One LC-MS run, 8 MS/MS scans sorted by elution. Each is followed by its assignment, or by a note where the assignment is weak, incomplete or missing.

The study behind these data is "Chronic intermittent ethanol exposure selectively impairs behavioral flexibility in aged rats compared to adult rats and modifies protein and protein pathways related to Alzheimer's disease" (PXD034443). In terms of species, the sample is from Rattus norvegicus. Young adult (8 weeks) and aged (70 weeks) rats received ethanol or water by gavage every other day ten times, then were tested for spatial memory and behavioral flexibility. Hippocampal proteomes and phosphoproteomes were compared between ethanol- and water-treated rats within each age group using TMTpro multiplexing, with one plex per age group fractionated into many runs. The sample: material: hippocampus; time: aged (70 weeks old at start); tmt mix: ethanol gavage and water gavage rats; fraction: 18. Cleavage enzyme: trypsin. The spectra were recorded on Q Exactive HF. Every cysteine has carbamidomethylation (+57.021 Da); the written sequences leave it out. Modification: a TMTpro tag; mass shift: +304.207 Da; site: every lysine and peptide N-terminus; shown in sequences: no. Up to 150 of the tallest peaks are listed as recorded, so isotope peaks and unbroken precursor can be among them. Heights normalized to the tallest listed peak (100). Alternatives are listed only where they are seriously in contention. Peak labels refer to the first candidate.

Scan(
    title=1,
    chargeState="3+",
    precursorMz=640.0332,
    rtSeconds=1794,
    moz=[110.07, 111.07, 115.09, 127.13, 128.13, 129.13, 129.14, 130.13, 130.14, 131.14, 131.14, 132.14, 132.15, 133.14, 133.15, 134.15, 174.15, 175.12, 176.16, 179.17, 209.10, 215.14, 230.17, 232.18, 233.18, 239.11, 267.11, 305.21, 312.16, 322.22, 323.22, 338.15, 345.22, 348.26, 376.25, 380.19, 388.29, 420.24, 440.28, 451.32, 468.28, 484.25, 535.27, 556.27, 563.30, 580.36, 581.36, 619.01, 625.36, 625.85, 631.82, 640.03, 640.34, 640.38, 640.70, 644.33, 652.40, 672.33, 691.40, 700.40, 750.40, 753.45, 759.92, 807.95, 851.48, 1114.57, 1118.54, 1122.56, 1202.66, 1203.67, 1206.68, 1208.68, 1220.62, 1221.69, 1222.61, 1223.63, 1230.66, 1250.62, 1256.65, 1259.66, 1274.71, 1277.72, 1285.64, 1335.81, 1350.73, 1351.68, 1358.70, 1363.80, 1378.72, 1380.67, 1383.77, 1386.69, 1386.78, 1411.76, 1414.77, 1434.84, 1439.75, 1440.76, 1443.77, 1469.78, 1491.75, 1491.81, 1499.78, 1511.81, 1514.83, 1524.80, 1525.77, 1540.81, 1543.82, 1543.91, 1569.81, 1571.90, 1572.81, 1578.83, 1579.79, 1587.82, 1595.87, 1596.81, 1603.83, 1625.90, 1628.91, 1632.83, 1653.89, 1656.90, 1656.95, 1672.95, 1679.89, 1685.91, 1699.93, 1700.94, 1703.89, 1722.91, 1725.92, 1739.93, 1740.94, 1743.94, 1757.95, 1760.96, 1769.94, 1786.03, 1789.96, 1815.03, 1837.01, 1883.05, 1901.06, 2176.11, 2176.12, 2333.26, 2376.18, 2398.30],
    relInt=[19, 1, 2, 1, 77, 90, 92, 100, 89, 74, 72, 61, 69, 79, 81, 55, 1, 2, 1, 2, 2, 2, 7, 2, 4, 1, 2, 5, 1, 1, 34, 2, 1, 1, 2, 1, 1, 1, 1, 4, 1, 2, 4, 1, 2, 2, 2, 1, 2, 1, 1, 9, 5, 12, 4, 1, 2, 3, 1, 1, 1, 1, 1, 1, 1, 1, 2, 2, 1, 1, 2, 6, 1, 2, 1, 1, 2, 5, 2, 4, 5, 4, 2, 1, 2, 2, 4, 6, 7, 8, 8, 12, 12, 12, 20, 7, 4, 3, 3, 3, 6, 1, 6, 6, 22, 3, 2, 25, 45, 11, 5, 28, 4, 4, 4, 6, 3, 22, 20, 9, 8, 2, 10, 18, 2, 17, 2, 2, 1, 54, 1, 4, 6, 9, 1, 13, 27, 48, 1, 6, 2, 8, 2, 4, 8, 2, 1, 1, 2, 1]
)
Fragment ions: none
Best candidate: not identified

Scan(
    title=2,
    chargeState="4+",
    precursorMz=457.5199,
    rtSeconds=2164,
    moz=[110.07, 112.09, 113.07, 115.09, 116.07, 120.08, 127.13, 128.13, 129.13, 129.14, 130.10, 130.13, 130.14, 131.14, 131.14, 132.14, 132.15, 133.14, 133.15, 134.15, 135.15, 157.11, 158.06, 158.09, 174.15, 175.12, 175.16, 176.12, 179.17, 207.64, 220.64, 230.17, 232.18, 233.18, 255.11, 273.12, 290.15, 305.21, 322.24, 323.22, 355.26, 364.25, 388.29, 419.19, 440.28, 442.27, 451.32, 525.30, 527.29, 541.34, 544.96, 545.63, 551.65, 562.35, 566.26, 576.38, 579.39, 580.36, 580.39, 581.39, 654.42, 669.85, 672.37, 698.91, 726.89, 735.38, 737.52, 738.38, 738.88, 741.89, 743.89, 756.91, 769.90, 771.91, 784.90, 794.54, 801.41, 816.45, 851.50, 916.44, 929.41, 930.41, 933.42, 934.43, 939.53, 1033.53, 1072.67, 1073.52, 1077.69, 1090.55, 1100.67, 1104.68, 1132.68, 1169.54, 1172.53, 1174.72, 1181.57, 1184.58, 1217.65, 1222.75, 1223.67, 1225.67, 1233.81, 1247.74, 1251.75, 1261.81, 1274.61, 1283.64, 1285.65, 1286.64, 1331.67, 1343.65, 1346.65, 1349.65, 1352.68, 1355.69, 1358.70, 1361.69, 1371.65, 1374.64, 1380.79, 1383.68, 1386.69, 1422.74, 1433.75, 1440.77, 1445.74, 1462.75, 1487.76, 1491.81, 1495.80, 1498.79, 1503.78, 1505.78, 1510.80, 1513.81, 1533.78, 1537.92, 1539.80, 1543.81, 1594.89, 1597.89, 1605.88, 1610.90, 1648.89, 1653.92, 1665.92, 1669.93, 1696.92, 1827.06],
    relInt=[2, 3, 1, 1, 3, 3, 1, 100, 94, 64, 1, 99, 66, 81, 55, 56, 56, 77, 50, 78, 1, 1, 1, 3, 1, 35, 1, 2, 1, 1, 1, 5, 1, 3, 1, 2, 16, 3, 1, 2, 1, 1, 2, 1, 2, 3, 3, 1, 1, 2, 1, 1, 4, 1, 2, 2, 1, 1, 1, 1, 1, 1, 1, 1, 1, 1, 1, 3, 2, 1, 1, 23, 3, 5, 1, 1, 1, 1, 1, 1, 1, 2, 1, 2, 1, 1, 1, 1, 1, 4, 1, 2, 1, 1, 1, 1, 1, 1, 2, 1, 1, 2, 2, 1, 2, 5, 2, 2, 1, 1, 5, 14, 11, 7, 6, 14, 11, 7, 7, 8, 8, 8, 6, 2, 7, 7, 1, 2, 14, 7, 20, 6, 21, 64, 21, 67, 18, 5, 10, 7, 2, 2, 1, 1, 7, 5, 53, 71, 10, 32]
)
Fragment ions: none
Best candidate: unassigned

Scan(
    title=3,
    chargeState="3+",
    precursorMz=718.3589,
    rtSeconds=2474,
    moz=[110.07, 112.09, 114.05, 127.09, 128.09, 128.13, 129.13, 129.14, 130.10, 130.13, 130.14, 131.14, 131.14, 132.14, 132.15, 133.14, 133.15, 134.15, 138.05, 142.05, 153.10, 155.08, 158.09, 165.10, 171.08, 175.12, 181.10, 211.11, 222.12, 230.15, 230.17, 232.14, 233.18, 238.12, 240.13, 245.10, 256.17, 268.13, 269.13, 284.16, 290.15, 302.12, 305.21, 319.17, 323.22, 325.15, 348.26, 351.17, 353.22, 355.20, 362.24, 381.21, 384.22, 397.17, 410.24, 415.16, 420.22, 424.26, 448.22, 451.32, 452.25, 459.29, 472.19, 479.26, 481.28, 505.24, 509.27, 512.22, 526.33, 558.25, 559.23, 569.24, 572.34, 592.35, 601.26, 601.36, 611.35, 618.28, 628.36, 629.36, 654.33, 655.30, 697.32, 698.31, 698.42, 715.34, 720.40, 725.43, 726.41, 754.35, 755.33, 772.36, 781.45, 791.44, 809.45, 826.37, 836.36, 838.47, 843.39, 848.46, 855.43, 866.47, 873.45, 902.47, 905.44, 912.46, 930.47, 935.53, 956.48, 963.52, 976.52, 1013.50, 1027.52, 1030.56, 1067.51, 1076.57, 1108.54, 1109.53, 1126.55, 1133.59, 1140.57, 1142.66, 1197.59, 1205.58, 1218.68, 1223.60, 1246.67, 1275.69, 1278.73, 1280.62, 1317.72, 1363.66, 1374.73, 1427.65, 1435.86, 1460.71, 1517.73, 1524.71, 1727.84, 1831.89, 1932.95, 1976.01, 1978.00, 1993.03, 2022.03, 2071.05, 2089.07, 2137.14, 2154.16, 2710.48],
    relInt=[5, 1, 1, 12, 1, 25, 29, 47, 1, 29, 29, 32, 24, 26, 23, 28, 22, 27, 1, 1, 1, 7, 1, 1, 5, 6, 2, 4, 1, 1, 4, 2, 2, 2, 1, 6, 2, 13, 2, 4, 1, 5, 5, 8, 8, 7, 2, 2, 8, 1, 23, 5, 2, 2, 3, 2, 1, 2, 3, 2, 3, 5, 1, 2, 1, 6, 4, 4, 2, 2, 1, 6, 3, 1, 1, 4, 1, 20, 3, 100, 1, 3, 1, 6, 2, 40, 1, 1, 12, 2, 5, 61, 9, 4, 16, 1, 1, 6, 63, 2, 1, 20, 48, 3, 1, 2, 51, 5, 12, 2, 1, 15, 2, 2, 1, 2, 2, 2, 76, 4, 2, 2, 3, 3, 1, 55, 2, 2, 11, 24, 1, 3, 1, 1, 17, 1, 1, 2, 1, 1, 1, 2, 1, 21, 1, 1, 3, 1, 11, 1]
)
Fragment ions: none
Best candidate: unidentified

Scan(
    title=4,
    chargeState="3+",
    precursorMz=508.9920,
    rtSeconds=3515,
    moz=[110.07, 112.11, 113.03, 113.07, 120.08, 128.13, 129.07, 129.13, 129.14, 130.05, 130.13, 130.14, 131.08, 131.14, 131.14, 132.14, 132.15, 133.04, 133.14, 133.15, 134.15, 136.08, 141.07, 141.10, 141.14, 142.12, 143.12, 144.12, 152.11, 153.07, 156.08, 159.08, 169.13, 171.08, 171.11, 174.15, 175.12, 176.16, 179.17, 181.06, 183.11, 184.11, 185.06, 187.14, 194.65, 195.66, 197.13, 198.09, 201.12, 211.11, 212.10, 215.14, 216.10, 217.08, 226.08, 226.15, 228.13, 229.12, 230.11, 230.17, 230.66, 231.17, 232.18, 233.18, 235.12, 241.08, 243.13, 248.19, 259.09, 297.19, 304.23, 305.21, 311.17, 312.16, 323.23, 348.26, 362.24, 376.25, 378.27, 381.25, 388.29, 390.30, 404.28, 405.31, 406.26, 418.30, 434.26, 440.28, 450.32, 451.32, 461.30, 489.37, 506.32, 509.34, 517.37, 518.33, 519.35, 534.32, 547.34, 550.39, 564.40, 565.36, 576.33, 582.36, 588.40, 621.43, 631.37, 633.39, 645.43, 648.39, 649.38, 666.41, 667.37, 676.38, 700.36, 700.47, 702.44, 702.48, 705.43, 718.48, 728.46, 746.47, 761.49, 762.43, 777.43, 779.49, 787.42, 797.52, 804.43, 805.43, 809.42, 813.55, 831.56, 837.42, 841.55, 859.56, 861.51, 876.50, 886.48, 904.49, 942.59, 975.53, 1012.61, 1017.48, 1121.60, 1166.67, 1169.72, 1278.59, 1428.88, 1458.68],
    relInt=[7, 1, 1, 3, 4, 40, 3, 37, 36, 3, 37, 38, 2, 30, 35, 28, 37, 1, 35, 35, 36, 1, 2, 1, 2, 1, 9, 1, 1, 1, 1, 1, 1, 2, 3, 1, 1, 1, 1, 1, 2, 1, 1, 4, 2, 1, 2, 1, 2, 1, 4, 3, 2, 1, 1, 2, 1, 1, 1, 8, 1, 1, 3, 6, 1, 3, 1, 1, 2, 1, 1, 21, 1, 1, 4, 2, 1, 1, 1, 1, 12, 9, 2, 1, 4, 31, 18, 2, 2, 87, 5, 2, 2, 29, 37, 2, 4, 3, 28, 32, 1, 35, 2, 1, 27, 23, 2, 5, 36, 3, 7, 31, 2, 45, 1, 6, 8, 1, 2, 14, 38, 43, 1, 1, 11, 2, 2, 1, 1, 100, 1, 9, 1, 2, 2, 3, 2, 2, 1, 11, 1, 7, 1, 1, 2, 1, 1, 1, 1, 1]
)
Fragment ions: [(451.32, "y1+ +K"), (565.36, "y2+ +N"), (666.41, "y3+ +T"), (779.49, "y4+ +L"), (418.30, "b1+ +I"), (517.37, "b2+ +V"), (588.40, "b3+ +A"), (645.43, "b4+ +G"), (746.47, "b5+ +T"), (859.56, "b6+ +L"), (649.38, "y3-NH3+"), (761.49, "y4-H2O+"), (381.25, "y4-H2O++"), (728.46, "b5-H2O+"), (841.55, "b6-H2O+"), (942.59, "b7-H2O+"), (390.30, "a1+"), (489.37, "a2+"), (718.48, "a5+"), (831.56, "a6+"), (129.07, "int AG"), (131.08, "int GT-CO"), (141.07, "int GT-H2O"), (143.12, "int VA-CO"), (159.08, "int GT"), (171.11, "int VA"), (187.14, "int TL-CO"), (197.13, "int TL-H2O"), (198.09, "int TN-H2O"), (212.10, "int AGT-H2O"), (215.14, "int TL"), (216.10, "int TN"), (228.13, "int VAG"), (230.11, "int AGT"), (305.21, "cleaved tag"), (128.13, "tag reporter"), (129.13, "tag reporter"), (129.14, "tag reporter"), (130.13, "tag reporter"), (130.14, "tag reporter"), (131.14, "tag reporter"), (131.14, "tag reporter"), (132.14, "tag reporter"), (132.15, "tag reporter"), (133.14, "tag reporter"), (133.15, "tag reporter"), (134.15, "tag reporter"), (144.12, "int VA-CO isotope")]
Best candidate: IVAGTLTNK
Conf.: secure, 99%

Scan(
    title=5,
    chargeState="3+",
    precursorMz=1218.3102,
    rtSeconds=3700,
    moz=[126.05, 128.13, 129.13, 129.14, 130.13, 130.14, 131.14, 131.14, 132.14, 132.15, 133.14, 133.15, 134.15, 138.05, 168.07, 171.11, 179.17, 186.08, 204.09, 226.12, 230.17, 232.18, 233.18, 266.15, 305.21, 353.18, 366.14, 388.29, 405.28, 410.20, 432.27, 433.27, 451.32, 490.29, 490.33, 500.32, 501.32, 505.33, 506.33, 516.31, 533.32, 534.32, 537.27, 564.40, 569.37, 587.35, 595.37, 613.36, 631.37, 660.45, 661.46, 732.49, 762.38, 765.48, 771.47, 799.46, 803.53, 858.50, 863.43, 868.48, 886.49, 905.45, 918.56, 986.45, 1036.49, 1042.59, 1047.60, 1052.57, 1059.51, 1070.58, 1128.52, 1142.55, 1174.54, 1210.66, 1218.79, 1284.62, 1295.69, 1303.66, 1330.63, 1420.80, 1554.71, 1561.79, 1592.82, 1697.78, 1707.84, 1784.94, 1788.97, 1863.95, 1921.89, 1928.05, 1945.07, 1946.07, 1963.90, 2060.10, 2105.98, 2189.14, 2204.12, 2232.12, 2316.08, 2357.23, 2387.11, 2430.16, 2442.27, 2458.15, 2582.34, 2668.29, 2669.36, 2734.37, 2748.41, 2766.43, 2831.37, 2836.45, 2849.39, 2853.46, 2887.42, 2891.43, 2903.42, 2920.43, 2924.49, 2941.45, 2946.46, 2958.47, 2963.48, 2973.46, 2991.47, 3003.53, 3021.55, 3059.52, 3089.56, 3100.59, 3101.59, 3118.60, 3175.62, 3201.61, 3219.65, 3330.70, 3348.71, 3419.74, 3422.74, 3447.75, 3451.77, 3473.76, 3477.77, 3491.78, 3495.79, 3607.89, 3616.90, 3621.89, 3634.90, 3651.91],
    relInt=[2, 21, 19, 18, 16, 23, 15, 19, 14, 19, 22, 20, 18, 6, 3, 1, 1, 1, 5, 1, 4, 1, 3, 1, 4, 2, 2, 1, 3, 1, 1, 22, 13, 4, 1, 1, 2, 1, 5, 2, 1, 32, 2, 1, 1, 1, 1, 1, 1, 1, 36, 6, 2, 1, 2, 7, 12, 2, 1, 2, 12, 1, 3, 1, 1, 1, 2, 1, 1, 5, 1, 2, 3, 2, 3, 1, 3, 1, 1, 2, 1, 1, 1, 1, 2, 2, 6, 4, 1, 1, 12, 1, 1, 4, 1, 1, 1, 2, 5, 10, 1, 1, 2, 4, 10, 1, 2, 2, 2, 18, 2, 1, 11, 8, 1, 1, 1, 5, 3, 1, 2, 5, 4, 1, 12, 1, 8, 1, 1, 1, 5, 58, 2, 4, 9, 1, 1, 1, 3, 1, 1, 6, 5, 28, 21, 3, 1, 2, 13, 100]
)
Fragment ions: none
Best candidate: none found

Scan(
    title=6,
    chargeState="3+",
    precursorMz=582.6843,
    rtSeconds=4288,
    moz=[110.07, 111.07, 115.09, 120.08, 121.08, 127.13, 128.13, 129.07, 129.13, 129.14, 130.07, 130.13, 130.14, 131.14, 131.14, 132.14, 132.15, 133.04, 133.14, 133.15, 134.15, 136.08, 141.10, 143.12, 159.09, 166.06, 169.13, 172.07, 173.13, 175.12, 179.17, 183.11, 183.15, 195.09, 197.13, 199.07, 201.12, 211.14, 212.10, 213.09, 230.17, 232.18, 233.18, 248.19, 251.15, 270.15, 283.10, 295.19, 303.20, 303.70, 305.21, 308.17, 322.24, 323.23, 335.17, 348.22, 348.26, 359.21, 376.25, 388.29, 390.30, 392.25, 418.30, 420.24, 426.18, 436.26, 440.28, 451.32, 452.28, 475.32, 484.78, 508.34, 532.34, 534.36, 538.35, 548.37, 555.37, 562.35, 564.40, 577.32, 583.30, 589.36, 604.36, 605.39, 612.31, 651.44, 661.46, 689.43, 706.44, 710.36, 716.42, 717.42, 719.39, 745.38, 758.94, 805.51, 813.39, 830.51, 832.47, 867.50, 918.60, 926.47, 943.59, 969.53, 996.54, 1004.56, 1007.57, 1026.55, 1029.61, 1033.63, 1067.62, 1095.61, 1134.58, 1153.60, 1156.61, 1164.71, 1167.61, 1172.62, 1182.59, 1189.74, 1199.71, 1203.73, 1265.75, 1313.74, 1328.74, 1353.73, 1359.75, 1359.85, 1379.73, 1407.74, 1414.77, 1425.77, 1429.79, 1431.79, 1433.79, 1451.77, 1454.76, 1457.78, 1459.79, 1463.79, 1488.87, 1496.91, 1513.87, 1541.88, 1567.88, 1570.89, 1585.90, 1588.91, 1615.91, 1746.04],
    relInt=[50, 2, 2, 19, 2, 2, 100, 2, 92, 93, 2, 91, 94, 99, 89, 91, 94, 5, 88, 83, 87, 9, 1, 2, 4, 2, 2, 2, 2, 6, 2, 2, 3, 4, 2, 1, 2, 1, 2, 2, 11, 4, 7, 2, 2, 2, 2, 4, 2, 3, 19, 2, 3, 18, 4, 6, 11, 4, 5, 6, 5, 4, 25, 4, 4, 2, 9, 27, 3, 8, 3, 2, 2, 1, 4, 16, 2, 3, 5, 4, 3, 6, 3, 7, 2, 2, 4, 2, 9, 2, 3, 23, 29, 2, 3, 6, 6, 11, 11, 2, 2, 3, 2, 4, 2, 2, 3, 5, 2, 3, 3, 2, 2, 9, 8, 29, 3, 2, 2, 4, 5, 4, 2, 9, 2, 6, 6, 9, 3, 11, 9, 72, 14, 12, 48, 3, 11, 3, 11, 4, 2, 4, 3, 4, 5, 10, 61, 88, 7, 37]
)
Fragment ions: [(451.32, "y1+ +K"), (538.35, "y2+ +S"), (651.44, "y3+ +L"), (440.28, "y5++ +LD"), (1033.63, "y7+ +PG"), (1328.74, "y10+ +HSA"), (418.30, "b1+ +L"), (867.50, "b6+"), (1095.61, "b8+ +LD"), (390.30, "a1+"), (1067.62, "a8+"), (1746.04, "p+"), (110.07, "imm. H"), (305.21, "cleaved tag"), (127.13, "tag reporter"), (128.13, "tag reporter"), (129.13, "tag reporter"), (129.14, "tag reporter"), (130.13, "tag reporter"), (130.14, "tag reporter"), (131.14, "tag reporter"), (131.14, "tag reporter"), (132.14, "tag reporter"), (132.15, "tag reporter"), (133.14, "tag reporter"), (133.15, "tag reporter"), (134.15, "tag reporter"), (111.07, "imm. H isotope")]
Best candidate: LHSAPGLDLSK
Conf.: uncertain, 40%
Alternatives: something else (uncertain, 60%)

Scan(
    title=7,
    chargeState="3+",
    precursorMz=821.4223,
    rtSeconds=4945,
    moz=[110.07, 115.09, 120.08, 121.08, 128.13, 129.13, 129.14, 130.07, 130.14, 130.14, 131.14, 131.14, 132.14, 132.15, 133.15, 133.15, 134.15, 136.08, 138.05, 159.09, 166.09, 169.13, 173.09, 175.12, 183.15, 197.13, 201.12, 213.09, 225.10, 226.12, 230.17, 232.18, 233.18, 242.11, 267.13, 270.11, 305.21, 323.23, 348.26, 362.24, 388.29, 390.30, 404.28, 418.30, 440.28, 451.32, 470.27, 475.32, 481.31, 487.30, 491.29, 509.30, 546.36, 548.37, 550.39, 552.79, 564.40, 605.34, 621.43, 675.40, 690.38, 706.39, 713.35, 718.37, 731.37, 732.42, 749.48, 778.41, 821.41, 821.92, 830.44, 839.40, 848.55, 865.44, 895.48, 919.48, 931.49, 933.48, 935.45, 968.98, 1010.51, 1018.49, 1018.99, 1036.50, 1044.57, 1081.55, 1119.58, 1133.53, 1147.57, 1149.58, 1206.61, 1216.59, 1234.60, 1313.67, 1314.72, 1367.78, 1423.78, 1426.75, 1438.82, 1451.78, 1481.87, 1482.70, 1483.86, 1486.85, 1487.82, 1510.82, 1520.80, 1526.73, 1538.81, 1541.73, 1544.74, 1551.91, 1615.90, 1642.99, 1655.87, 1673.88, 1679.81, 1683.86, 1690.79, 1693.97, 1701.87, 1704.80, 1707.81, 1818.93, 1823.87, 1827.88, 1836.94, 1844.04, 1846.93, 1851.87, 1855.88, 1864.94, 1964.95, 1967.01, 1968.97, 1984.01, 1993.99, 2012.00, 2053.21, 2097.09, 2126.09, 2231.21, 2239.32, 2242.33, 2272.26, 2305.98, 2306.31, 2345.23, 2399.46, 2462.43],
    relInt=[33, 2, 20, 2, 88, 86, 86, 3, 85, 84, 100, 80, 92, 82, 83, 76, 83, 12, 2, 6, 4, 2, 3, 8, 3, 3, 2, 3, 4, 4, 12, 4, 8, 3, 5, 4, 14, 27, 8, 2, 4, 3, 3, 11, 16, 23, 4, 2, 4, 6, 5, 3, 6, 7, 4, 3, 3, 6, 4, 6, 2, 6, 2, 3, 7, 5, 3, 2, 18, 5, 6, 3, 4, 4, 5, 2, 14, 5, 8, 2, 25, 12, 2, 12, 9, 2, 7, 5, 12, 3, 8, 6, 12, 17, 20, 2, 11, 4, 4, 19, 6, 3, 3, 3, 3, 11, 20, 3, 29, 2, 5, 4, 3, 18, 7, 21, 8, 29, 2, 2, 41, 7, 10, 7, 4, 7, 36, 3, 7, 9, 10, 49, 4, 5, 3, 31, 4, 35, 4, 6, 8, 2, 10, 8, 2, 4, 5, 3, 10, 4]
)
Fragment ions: none
Best candidate: none found

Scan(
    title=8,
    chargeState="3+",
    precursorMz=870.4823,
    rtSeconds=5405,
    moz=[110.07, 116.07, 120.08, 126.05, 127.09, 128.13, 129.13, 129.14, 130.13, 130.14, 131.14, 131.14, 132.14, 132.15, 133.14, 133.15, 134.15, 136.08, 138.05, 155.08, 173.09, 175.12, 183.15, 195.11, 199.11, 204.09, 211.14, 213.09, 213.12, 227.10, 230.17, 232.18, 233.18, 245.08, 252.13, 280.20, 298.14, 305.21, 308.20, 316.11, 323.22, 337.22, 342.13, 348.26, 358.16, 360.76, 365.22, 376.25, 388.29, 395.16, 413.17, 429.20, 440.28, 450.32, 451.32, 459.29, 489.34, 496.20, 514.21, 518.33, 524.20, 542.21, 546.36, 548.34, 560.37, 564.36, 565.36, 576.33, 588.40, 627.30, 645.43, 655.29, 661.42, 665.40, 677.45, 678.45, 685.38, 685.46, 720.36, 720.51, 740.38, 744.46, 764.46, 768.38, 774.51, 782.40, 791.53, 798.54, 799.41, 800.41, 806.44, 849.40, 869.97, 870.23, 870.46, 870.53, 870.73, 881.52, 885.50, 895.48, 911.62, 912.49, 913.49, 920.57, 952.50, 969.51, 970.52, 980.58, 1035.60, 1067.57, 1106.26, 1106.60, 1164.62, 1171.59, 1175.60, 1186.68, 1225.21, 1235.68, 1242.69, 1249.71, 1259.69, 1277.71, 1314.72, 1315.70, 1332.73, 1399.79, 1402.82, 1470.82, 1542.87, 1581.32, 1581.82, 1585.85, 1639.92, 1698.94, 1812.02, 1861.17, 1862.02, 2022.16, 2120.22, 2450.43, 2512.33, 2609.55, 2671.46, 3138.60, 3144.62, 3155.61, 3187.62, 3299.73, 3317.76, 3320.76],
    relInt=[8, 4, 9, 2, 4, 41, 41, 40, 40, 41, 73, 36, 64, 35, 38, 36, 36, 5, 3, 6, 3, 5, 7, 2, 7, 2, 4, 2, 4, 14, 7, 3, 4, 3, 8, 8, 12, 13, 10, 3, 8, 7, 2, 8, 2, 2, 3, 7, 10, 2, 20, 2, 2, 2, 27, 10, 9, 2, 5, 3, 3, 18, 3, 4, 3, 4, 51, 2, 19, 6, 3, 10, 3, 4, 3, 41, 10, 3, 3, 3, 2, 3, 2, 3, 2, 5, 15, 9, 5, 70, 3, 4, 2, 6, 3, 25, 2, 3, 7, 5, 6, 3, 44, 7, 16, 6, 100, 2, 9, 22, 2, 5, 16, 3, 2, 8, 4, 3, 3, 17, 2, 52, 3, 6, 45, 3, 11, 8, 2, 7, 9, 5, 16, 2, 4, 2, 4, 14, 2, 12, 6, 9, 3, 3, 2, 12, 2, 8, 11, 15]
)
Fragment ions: none
Best candidate: unassigned
A peptide near this m/z would explain some peaks: AIVPILLDANVSTYDKIR/3 at m/z 870.52, with y1+ 175.12, b2+ 489.34, b3+ 588.40, b4+ 685.46, y3+ 720.51, b5+ 798.54, b6+ 911.62, y7+ 1186.68, y9+ 1399.79, y10+ 1470.82, y11+ 1585.85, y12+ 1698.94, y13+ 1812.02, y15+ 2022.16